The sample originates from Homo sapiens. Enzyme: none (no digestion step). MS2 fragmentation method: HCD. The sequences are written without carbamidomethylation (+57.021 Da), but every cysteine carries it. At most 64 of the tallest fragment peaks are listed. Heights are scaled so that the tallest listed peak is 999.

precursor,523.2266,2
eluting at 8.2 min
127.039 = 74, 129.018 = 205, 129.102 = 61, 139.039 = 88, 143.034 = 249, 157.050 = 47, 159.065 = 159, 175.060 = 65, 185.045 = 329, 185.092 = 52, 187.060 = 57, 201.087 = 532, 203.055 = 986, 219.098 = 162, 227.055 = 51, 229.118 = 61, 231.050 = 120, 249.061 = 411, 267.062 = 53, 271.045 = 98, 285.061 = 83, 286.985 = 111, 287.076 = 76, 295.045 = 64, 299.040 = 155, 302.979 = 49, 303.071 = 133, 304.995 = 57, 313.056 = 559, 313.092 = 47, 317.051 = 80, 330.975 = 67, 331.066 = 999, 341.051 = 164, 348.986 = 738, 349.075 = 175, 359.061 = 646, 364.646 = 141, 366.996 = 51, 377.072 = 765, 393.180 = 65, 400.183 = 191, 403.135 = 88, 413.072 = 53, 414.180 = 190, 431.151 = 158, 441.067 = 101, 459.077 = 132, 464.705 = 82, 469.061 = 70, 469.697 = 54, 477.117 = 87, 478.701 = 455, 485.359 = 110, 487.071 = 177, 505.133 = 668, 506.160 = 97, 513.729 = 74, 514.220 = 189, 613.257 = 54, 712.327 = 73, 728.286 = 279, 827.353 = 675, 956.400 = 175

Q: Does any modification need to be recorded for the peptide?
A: Modifications to report: none.

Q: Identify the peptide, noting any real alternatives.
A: {"DPERDDVEA": "probable, 95%"}

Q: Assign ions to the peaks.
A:
- y2 +EA, 219.098
- b5, 613.257
- b6 +D, 728.286
- b6(2+), 364.646
- b7 +V, 827.353
- b7(2+), 414.180
- b8 +E, 956.400
- b8(2+), 478.701
- y2-H2O, 201.087
- b8-H2O(2+), 469.697
- a2, 185.092
- prec-H2O(2+), 514.220
- internal PERDDV, 712.327

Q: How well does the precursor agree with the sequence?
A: From the calculated m/z, 523.2253, an error of +2.5 ppm follows.

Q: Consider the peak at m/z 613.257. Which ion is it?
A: Ion: b5. m/z: 613.257. Corresponds to the first 5 residues (DPERD), charge 1+.

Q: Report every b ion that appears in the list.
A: b5, b6, b7 and b8.

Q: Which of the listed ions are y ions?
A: y2.